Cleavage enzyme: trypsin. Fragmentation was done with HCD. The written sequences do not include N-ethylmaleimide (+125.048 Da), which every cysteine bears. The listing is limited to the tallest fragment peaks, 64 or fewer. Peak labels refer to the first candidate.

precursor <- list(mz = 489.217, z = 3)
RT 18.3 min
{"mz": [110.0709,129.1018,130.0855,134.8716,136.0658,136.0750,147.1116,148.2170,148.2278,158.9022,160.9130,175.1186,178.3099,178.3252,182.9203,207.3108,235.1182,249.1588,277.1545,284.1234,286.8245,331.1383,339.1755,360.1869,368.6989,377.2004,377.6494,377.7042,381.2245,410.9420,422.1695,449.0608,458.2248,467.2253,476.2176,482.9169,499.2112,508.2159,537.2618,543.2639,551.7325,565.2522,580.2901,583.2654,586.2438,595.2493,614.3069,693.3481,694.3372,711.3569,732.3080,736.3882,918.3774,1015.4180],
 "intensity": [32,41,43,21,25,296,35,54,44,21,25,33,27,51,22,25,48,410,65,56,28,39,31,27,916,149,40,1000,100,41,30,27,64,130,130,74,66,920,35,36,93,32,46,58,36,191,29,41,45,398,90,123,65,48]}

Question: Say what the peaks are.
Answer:
y9++ 508.2159
a2 249.1588
Y immonium 136.0750
y11++ 595.2493
y9-CH4SO++ 476.2176
y10++ 551.7325
y6 732.3080
y9-H2O++ 499.2112
y8 918.3774
b2 277.1545
internal PGE 284.1234
y9 1015.4180
y11-H2O++ 586.2438
y1 175.1186
H immonium 110.0709
y7-H2O++ 422.1695

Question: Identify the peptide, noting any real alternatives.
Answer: YISSPGEGESM[+15.9949]HR (prob. 99%)